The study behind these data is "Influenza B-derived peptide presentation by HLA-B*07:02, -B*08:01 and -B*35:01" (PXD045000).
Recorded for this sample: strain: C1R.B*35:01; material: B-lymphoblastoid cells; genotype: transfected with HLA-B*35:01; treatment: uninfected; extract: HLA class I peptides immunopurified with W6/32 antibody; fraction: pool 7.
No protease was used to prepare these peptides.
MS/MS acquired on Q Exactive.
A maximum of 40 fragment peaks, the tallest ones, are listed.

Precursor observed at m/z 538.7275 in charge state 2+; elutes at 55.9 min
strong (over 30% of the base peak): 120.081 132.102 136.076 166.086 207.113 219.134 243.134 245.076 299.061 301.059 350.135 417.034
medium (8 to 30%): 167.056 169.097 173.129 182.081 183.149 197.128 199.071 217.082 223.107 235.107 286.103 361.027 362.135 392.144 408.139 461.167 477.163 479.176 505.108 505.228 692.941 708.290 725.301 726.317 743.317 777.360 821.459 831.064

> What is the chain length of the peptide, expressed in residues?
Residue count: 9.

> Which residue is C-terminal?
L/I, leucine or isoleucine.

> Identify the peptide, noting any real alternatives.
SFDEYSSEL
Confidence in the match: 0.95
Could also be: none in contention

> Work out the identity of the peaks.
Imm-F	120.081
y1	132.102
Imm-Y	136.076
a2	207.113
b2	235.107
y2-H2O	243.134
b3	350.135
int. FDE	392.144
int. DEY	408.139
b4-H2O	461.167
b4	479.176

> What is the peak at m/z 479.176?
Identity of m/z 479.176: b4 - the first 4 residues (SFDE), charge 1+.